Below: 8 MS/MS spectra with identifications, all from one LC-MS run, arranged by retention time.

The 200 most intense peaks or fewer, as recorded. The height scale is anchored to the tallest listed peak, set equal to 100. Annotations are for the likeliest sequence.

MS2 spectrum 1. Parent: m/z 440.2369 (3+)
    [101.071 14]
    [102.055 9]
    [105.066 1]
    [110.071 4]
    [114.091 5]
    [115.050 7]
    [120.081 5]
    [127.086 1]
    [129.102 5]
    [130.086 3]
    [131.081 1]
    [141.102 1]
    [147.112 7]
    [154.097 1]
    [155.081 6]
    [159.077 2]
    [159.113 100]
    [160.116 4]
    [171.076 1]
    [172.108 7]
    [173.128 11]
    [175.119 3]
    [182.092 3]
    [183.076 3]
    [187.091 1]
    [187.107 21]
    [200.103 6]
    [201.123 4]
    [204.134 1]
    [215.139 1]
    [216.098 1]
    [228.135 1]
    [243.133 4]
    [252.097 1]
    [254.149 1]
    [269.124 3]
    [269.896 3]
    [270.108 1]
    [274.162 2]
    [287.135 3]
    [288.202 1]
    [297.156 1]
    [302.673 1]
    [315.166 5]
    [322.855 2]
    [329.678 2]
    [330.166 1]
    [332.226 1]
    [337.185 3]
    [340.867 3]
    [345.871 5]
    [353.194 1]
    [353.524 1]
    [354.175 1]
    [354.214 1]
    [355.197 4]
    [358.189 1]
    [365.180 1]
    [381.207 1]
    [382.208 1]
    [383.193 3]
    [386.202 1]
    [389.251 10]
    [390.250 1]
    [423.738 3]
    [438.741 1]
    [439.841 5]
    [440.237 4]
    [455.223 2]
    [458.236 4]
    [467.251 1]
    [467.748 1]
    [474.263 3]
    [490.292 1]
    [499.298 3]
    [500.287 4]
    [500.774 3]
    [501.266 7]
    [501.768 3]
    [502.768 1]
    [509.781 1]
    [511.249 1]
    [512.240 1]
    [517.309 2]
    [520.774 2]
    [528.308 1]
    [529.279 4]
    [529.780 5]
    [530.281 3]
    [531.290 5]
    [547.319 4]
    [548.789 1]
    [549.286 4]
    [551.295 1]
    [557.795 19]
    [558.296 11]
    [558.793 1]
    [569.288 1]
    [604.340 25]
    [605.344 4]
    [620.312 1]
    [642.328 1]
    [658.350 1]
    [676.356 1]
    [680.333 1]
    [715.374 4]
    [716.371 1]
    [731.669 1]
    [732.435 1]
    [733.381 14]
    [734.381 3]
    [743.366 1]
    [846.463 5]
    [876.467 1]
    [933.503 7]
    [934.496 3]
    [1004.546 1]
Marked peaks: y1 147.11, y2 389.25, y3 517.31, y4 604.34, y4++ 302.67, y5 733.38, y6 846.46, y6++ 423.74, y7 933.50, y7++ 467.25, y8 1004.55, b2 187.11, b3 315.17, b4 386.20, y1-H2O 129.10, y1-NH3 130.09, y3-H2O 499.30, y3-NH3 500.29, y5-H2O++ 358.19, y9-H2O++ 557.80, b3-H2O 297.16, b5-H2O 455.22, b6-NH3 569.29, a2 159.11, prec+++ 440.24, internal AS-CO 131.08, internal AS 159.08, internal QA-CO 172.11, internal SL-CO 173.13, internal QA 200.10, internal SL 201.12, internal LE-CO 215.14, internal SQ 216.10, internal VQ 228.14, internal LE 243.13, internal QAS-H2O 269.12, internal QAS 287.14, internal SLE 330.17, internal SQK(+114.04) 458.24, Q immonium 101.07, E immonium 102.06, a2 13C 160.12, y2 13C 390.25, y9-H2O++ 13C 558.30, y9-H2O++ 13C2 558.79, y4 13C 605.34, y5 13C 734.38
Call: SVQASLESQK(+114.04)K [0.99]
Chemical formula: C54H95N17O21; Theoretical neutral mass: 1317.6888 Da; Precursor neutral mass: 1317.689 Da

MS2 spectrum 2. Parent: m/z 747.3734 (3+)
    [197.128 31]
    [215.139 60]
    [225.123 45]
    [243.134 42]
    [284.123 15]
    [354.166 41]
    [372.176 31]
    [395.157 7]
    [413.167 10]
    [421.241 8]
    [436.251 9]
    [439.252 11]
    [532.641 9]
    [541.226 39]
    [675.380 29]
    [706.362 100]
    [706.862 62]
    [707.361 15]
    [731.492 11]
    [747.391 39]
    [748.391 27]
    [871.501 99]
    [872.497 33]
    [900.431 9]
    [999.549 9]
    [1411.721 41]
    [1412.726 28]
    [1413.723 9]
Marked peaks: y5 675.38, y7 871.50, y7++ 436.25, y8 999.55, y12 1411.72, y12++ 706.36, b2 243.13, b3 372.18, b2-H2O 225.12, b3-H2O 354.17, a2 215.14, internal PV 197.13, internal PGE 284.12, internal PGEE 413.17, internal PGEEQ 541.23, y12++ 13C 706.86, y12++ 13C2 707.36, y12 13C 1412.73, y12 13C2 1413.72
Call: ELEIESQPGEEQPVSK(+114.04)QAK [0.85]
Chemical formula: C94H154N26O37; Theoretical neutral mass: 2239.0968 Da; Precursor neutral mass: 2239.098 Da

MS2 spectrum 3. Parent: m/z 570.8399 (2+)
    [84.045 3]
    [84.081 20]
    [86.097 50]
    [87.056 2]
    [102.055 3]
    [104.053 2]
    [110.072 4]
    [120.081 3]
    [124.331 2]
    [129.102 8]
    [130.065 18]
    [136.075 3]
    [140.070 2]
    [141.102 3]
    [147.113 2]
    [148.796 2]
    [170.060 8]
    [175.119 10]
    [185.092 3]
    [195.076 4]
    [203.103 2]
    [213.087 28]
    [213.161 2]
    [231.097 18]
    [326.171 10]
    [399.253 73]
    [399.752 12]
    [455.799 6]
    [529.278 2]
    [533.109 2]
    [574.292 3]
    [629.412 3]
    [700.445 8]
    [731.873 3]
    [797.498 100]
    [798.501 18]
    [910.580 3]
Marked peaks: y1 175.12, y4 629.41, y5 700.45, y6 797.50, y6++ 399.25, y7 910.58, y7++ 455.80, b2 231.10, b2-H2O 213.09, b3-H2O 326.17, a1 102.06, a2 203.10, internal LV 213.16, E-H2O immonium 84.05, L/I immonium 86.10, y6++ 13C 399.75, y6 13C 798.50
Call: ETIPAK(+114.04)LVR [0.99]
Chemical formula: C50H89N15O15; Theoretical neutral mass: 1139.6663 Da; Precursor neutral mass: 1139.665 Da

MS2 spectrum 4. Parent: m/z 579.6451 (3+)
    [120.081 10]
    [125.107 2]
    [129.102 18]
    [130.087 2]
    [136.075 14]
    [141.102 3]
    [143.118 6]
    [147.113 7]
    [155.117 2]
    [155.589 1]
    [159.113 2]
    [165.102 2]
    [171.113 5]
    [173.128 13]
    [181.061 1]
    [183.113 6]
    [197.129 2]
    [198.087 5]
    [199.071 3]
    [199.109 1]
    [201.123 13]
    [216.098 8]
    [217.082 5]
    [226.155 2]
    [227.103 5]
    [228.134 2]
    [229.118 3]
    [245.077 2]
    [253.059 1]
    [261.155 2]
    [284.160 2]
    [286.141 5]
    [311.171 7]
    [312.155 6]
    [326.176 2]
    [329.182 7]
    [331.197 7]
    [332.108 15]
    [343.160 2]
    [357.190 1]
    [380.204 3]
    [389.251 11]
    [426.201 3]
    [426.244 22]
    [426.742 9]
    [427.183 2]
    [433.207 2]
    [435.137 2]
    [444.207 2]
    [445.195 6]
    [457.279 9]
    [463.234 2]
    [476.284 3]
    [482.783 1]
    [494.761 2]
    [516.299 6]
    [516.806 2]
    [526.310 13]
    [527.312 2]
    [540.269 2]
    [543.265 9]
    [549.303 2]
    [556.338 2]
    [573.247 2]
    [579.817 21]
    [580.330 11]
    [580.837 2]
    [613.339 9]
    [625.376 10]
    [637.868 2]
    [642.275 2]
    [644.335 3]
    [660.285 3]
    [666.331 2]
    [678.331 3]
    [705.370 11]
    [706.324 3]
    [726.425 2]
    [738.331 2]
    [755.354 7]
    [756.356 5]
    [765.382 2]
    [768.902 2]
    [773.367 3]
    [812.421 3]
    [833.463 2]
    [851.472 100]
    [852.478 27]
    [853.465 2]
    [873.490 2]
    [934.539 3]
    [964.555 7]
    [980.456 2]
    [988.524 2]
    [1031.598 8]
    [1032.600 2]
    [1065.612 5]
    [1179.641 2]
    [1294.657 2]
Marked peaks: y1 147.11, y2 389.25, y3 526.31, y4 625.38, y6 851.47, y6++ 426.24, y7 964.56, y7++ 482.78, y8 1065.61, y9 1179.64, y12++ 768.90, y13++ 812.42, b2 201.12, b4 445.20, b7 773.37, y1-H2O 129.10, y1-NH3 130.09, y6-H2O 833.46, y10-H2O++ 637.87, b2-H2O 183.11, b3-H2O 312.16, b4-H2O 427.18, b5-H2O 540.27, b7-H2O 755.35, b12-NH3++ 666.33, a2 173.13, internal NT-H2O 198.09, internal SE-H2O 199.07, internal PE-CO 199.11, internal NT 216.10, internal SE 217.08, internal PE 227.10, internal LN 228.13, internal DL 229.12, internal ED 245.08, internal LNT-H2O 311.17, internal LNT 329.18, internal SED 332.11, internal DLN 343.16, internal HK(+114.04) 380.20, internal DLNT 444.21, internal PEVHK(+114.04) 705.37, y6++ 13C 426.74, y3 13C 527.31, b7-H2O 13C 756.36, y6 13C 852.48
Call: LSEDLNTIPEVHK(+114.04)K [0.99]
Chemical formula: C75H125N21O26; Theoretical neutral mass: 1735.9105 Da; Precursor neutral mass: 1735.913 Da

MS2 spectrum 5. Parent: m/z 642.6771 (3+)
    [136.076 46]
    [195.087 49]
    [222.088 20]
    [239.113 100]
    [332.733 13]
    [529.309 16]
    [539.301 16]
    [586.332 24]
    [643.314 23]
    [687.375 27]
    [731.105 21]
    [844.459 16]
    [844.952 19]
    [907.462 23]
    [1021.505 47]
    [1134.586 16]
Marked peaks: y5 529.31, y6 586.33, y7 687.38, y9 907.46, y10 1021.51, y11 1134.59, y15++ 844.46, b2 239.11, Y immonium 136.08
Call: THPTIK(+114.04)INGYTGPGTVR [0.90]
Chemical formula: C84H136N26O26; Theoretical neutral mass: 1925.0119 Da; Precursor neutral mass: 1925.009 Da

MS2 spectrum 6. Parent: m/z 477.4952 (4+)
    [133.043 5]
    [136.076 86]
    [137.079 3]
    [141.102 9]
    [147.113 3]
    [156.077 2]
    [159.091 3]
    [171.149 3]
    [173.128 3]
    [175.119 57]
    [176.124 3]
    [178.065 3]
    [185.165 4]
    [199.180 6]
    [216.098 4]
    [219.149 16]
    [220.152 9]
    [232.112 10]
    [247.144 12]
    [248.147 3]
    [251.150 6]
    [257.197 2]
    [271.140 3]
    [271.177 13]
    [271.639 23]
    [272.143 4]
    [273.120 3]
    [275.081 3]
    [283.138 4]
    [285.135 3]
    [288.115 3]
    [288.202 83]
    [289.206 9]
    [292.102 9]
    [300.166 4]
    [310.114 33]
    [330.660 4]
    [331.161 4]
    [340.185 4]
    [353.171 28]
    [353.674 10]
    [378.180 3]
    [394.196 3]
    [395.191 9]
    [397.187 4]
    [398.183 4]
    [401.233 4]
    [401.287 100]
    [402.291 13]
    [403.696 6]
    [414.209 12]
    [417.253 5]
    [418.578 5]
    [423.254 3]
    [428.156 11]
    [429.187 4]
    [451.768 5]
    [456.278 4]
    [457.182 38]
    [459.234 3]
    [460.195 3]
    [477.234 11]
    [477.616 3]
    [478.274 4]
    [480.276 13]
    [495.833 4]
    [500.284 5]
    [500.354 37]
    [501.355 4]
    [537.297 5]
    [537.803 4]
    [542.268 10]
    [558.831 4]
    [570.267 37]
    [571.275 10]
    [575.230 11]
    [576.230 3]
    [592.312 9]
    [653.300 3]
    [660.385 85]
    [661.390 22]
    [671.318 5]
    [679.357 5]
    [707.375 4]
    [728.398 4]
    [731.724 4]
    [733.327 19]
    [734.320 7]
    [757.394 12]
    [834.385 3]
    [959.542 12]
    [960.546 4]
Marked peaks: y1 175.12, y2 288.20, y3 401.29, y4 500.35, y5 660.39, y6++ 451.77, y7 959.54, y7++ 480.28, y8++ 537.30, b3 310.11, b4 457.18, b5 570.27, b6 733.33, y2-NH3 271.18, b3-H2O 292.10, a4 429.19, a5 542.27, internal TN 216.10, internal TNG 273.12, internal HF 285.14, internal GK(+114.04) 300.17, internal NGK(+114.04) 414.21, internal GK(+114.04)C(+57.02) 460.20, C(cam) immonium 133.04, Y immonium 136.08, Y immonium 13C 137.08, y1 13C 176.12, y2 13C 289.21, y3 13C 402.29, y4 13C 501.36, y8++ 13C 537.80, b5 13C 571.28, y5 13C 661.39, y7 13C 960.55
Call: GDHFLYTNGK(+114.04)C(+57.02)VILR [0.99]
Chemical formula: C84H131N25O24S; Theoretical neutral mass: 1905.9520 Da; Precursor neutral mass: 1905.952 Da

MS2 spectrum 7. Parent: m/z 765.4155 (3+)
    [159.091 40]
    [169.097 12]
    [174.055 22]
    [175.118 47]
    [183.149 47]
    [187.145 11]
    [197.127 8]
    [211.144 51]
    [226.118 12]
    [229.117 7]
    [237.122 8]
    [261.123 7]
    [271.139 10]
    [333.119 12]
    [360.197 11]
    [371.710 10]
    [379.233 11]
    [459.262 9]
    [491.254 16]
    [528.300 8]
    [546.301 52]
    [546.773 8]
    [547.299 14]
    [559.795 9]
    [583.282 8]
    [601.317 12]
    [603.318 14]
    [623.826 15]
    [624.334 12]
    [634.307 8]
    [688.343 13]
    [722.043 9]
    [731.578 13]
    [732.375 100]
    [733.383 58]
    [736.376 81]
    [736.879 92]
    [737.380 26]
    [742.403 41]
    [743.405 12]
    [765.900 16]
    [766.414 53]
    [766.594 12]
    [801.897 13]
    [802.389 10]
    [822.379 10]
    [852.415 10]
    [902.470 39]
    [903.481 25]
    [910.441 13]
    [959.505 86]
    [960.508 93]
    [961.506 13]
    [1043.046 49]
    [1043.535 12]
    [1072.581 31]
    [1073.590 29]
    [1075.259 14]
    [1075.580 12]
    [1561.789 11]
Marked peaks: y1 175.12, y3 360.20, y4 459.26, y5 546.30, y6 732.38, y8 902.47, y9 959.51, y10 1072.58, y11++ 601.32, b2 211.14, b4 379.23, b10-H2O 1075.58, b11-NH3++ 603.32, a2 183.15, internal PA 169.10, W immonium 159.09, y6 13C 733.38, y8 13C 903.48, y9 13C 960.51, y9 13C2 961.51, y10 13C 1073.59
Call: IPPAIK(+114.04)SANSELGGIWSVGQR [0.99]
Chemical formula: C101H164N30O31; Theoretical neutral mass: 2293.2179 Da; Precursor neutral mass: 2293.225 Da

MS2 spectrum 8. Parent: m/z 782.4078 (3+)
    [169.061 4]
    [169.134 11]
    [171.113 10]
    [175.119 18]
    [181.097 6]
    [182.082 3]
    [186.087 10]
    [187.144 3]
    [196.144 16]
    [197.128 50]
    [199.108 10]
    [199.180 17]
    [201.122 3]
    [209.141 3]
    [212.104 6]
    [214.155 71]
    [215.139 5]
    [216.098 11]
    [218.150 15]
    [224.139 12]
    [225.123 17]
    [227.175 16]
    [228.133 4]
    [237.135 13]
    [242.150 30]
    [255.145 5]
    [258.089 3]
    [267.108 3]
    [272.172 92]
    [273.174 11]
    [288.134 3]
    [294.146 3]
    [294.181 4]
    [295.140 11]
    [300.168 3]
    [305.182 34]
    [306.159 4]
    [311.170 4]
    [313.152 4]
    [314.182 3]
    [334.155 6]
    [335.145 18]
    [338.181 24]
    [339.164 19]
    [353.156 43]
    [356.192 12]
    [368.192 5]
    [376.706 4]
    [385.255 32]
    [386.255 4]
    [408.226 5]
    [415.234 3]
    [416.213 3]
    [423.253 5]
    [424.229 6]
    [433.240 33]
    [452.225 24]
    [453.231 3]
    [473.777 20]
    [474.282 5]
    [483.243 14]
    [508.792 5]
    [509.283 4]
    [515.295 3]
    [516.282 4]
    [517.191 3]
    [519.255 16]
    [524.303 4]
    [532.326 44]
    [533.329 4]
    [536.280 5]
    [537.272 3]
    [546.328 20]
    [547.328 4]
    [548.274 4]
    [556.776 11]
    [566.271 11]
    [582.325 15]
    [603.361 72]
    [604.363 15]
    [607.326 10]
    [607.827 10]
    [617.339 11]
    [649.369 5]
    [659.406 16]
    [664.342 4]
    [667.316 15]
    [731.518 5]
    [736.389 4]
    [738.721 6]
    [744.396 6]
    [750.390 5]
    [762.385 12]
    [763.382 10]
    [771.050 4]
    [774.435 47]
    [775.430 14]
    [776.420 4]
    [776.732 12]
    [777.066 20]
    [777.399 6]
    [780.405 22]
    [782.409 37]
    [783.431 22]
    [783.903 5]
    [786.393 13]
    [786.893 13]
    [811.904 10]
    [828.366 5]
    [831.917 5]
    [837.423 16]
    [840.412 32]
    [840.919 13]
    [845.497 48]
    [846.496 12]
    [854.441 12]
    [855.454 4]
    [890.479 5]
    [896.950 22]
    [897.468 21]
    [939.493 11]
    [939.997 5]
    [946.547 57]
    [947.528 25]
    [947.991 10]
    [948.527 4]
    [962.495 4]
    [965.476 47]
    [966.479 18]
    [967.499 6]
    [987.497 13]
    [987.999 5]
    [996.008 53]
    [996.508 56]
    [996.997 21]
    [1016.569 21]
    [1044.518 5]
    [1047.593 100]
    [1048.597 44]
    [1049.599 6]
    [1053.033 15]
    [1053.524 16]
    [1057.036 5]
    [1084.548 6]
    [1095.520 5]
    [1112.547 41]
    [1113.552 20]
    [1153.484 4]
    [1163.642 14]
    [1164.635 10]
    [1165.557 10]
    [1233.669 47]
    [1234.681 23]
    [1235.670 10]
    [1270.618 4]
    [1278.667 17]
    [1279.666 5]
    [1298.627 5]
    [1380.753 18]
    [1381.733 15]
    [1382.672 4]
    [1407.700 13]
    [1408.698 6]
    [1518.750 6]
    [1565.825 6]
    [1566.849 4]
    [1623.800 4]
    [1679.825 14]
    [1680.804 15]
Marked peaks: y1 175.12, y2 272.17, y3 385.26, y4 532.33, y5 603.36, y6 845.50, y6++ 423.25, y7 946.55, y7++ 473.78, y8 1047.59, y8++ 524.30, y9 1233.67, y9++ 617.34, y10 1380.75, y12 1565.83, y14++ 890.48, b2 216.10, b3 353.16, b4 452.23, b5 566.27, b6 667.32, b7 780.41, b8 837.42, b9 965.48, b9++ 483.24, b10 1112.55, b10++ 556.78, b11 1298.63, y2-NH3 255.15, y4-NH3 515.30, b3-H2O 335.15, b7-H2O 762.39, b10-NH3 1095.52, a4 424.23, a10 1084.55, prec-NH3+++ 776.73, prec+++ 782.41, internal LG 171.11, internal GQ 186.09, internal TL-CO 187.14, internal TL-H2O 197.13, internal HV-CO 209.14, internal TL 215.14, internal HV 237.14, internal WT 288.13, internal FW-CO 306.16, internal K(+114.04)A 314.18, internal FW 334.16, y2 13C 273.17, y3 13C 386.26, b4 13C 453.23, y7++ 13C 474.28, y4 13C 533.33, y5 13C 604.36, b7-H2O 13C 763.38, prec-NH3+++ 13C 777.07, prec-NH3+++ 13C2 777.40, y6 13C 846.50, b9 13C 966.48, y8 13C 1048.60, y8 13C2 1049.60, b10 13C 1113.55, y9 13C 1234.68
Call: SQHVNTLGQFWTTK(+114.04)AFLPR [0.99]
Chemical formula: C107H161N31O29; Theoretical neutral mass: 2344.2076 Da; Precursor neutral mass: 2344.202 Da

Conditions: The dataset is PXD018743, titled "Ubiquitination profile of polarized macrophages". Sample: Mus musculus. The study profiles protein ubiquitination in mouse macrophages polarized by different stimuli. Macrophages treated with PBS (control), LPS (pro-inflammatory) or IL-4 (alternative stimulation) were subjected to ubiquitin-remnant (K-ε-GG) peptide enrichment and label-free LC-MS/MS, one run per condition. Sample conditions: material: macrophages; treatment: lipopolysaccharide; extract: K-ε-GG ubiquitin remnant peptide enrichment. Enzymatic digestion was performed using trypsin. Spectra were recorded on Q Exactive using HCD fragmentation.